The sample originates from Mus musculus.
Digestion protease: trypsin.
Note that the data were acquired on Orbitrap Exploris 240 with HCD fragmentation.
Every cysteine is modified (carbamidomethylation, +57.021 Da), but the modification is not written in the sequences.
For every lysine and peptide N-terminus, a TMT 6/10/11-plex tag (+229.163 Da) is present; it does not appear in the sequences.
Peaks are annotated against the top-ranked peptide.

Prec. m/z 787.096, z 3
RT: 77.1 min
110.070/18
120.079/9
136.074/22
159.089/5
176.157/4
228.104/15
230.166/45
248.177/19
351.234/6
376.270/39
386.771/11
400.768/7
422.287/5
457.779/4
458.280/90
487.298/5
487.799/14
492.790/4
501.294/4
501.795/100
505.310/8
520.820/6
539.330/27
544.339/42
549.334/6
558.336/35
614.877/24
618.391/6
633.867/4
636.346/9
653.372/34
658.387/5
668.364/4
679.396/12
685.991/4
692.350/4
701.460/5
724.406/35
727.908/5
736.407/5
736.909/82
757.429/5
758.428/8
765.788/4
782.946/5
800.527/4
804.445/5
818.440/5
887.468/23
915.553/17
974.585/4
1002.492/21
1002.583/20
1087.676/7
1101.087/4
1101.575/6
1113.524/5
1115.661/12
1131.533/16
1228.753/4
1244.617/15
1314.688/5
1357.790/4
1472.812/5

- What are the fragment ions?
  376.270 is y1, 539.330 is y2, 653.372 is y3, 724.406 is y4, 887.468 is y5, 1002.492 is y6, 1131.533 is y7, 1244.617 is y8, 701.460 is b2, 351.234 is b2^2, 800.527 is b3, 400.768 is b3^2, 915.553 is b4, 458.280 is b4^2, 1002.583 is b5, 501.795 is b5^2, 1115.661 is b6, 558.336 is b6^2, 1228.753 is b7, 614.877 is b7^2, 1357.790 is b8, 679.396 is b8^2, 1472.812 is b9, 736.909 is b9^2, 818.440 is b10^2, 636.346 is y3-17, 1113.524 is y7-18, 492.790 is b5-18^2, 549.334 is b6-18^2, 727.908 is b9-18^2, 974.585 is a5, 1087.676 is a6, 136.074 is Imm-Y, 230.166 is intact tag

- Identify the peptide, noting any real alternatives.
  KNVDSILEDYANYK
ID confidence: high

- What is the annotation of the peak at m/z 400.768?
  m/z 400.768: b3^2, the first 3 residues (KNV), charge 2+.

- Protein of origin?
  Mortality factor 4-like protein 1 (Morf4l1, P60762), residues 227 to 240.